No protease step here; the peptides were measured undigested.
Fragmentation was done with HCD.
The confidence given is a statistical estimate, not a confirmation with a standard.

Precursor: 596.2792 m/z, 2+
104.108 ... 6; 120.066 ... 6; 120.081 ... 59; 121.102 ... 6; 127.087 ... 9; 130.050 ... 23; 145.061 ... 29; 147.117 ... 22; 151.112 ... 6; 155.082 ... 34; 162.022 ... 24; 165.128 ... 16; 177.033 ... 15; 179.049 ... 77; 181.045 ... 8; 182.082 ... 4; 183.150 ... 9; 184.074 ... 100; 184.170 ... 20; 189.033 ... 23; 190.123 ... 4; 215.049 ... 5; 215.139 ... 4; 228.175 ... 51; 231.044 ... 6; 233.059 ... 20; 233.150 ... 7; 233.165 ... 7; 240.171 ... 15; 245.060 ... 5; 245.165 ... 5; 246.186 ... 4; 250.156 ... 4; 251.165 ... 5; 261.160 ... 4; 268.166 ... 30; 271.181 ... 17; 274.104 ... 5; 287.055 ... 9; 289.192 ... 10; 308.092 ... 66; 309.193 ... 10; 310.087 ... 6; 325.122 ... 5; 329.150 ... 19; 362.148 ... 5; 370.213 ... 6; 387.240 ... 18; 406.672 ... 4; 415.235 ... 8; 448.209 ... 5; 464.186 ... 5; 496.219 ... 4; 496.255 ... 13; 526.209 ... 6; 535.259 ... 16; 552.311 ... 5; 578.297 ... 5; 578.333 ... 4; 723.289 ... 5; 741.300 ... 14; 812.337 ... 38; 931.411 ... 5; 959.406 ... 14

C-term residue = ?
Threonine, T.

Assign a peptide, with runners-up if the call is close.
{"(ac)-MNHTSQAFIT": "99%"}

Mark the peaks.
y1 120.066
imm. F 120.081
y2-H2O 215.139
y2 233.150
b6-H2O++ 362.148
b7++ 406.672
b4 526.209
b6-H2O 723.289
b6 741.300
b7 812.337
a8 931.411
b8 959.406

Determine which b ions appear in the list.
b4, b6, b7 and b8.

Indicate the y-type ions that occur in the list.
y1 and y2.

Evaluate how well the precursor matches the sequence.
That is an error of +4.1 ppm, since the calculated m/z is 596.2768.